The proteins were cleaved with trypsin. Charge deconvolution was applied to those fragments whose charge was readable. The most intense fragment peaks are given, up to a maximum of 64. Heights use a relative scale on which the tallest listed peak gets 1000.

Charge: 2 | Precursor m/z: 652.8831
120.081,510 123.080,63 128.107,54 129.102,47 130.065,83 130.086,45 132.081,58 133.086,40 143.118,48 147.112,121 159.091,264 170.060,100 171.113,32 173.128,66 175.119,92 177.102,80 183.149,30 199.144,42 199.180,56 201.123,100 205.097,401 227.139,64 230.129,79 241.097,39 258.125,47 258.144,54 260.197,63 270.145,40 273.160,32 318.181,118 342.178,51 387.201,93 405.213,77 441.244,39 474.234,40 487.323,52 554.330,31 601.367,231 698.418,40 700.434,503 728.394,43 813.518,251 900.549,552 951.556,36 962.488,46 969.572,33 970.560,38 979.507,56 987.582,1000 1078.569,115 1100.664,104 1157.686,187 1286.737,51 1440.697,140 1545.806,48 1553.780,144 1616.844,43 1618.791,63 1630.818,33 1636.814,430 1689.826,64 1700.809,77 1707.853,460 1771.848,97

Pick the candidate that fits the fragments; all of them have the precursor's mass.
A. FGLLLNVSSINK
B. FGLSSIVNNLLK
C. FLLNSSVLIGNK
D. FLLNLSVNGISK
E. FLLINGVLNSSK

Choice B, FGLSSIVNNLLK. Matching the b and y ions to the spectrum gives 6 for A, 13 for B, 4 for C, 3 for D and 4 for E.

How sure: 99%
Matched peaks: 120.081 is imm. F | 129.102 is y1-H2O | 130.086 is y1-NH3 | 143.118 is GL-CO internal | 147.112 is y1 | 171.113 is GL internal | 173.128 is LS-CO internal | 177.102 is a2 | 201.123 is LS internal | 205.097 is b2 | 258.144 is GLS internal | 260.197 is y2 | 318.181 is b3 | 342.178 is NNL internal | 387.201 is b4-H2O | 405.213 is b4 | 441.244 is IVNN internal | 474.234 is b5-H2O | 487.323 is y4 | 601.367 is y5 | 700.434 is y6 | 813.518 is y7 | 900.549 is y8 | 969.572 is y9-H2O | 970.560 is y9-NH3 | 987.582 is y9 | 1100.664 is y10 | 1157.686 is y11